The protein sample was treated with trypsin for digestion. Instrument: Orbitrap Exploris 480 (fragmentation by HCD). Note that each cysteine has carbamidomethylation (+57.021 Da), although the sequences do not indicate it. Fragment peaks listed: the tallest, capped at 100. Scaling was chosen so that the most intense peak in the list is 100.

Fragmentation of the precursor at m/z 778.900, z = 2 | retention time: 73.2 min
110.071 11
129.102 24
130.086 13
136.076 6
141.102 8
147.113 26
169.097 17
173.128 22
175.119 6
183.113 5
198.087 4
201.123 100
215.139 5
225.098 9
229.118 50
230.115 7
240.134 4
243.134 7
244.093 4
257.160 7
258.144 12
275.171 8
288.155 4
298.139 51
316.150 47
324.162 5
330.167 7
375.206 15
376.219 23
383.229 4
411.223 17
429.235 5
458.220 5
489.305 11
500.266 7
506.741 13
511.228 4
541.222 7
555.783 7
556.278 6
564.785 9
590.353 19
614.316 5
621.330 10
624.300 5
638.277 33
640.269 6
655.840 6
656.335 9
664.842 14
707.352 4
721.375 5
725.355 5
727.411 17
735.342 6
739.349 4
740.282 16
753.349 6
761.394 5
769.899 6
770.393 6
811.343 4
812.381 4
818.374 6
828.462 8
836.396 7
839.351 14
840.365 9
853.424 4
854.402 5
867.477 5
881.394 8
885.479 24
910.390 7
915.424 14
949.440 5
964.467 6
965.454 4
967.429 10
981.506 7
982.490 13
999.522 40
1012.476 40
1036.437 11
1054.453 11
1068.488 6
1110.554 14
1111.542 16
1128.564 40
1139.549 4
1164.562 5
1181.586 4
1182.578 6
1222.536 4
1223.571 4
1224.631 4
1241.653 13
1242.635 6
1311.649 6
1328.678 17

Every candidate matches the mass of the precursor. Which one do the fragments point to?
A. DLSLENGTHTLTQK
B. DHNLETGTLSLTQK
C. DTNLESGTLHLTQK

A, sequence DLSLENGTHTLTQK. Matched b and y ions: 22 for A, 7 for B and 7 for C.

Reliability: 0.99
Fragment assignments: y(1) +K = 147.113, y(2) +Q = 275.171, y(3) +T = 376.219, y(4) +L = 489.305, y(5) +T = 590.353, y(6) +H = 727.411, y(7) +T = 828.462, y(8) +G = 885.479, y(9) +N = 999.522, y(9)(2+) = 500.266, y(10) +E = 1128.564, y(10)(2+) = 564.785, y(11) +L = 1241.653, y(11)(2+) = 621.330, y(12) +S = 1328.678, y(12)(2+) = 664.842, y(13)(2+) +L = 721.375, b(2) +DL = 229.118, b(3) +S = 316.150, b(4) +L = 429.235, b(10) = 1068.488, b(11) +L = 1181.586, y(1)-18 = 129.102, y(1)-17 = 130.086, y(2)-18 = 257.160, y(2)-17 = 258.144, y(8)-18 = 867.477, y(9)-18 = 981.506, y(9)-17 = 982.490, y(10)-18 = 1110.554, y(10)-17 = 1111.542, y(10)-18(2+) = 555.783, y(10)-17(2+) = 556.278, y(11)-17 = 1224.631, y(12)-17 = 1311.649, y(12)-18(2+) = 655.840, y(12)-17(2+) = 656.335, b(3)-18 = 298.139, b(4)-18 = 411.223, b(8)-18 = 812.381, b(9)-18 = 949.440, b(11)-17 = 1164.562, a(2) = 201.123, a(3) = 288.155, precursor-18(2+) = 769.899, precursor-17(2+) = 770.393, internal-TL = 215.139, internal-TQ = 230.115, internal-LE = 243.134, internal-EN = 244.093, internal-SLE = 330.167, H immonium = 110.071
Likely also present: SHVEDGDVAGSPAVPPAEQDPMK, 3+, precursor 778.36. Ions: b(2) = 225.098, y(3) = 375.206, b(7) = 740.282, y(7) = 818.374, b(8) = 839.351, b(9) = 910.390, y(8) = 915.424, y(9) = 1012.476, y(11) = 1182.578, b(13) = 1222.536